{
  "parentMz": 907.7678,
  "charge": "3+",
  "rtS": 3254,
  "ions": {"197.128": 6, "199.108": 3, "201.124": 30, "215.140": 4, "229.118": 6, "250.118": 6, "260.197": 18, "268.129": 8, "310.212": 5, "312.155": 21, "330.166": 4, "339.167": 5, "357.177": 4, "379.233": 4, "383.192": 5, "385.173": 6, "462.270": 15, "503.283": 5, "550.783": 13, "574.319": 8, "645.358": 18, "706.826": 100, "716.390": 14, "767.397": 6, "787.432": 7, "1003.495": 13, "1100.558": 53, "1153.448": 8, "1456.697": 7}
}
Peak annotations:
y2+ +IK: 260.197
y4+ +NE: 503.283
y5+ +A: 574.319
y6+ +A: 645.358
y7+ +A: 716.390
y8+ +A: 787.432
y11+ +PSE: 1100.558
y11++: 550.783
b2+ +DI: 229.118
b3+ +T: 330.166
b3-H2O+: 312.155
b4-H2O+: 383.192
a2+: 201.124
internal PV: 197.128
internal PT: 199.108
internal IT: 215.140
internal PVL: 310.212
internal NEI-H2O: 339.167
internal NEI: 357.177
internal APSE: 385.173
Best hit: DITAS[Phospho]PVLSETAPTSAPSEAAAANEIK
Estimated confidence: weak, 45%
Next best: DITASPVLS[Phospho]ETAPTSAPSEAAAANEIK - very weak, 15%; DITASPVLSET[Phospho]APTSAPSEAAAANEIK - very weak, 10%; DITASPVLSETAPTS[Phospho]APSEAAAANEIK - very weak, 10%
The peaks do not settle the modification site.

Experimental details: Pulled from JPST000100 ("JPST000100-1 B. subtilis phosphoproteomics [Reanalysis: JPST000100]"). The sample is from Bacillus subtilis. Proteolysis: trypsin. Instrument used: TripleTOF 5600.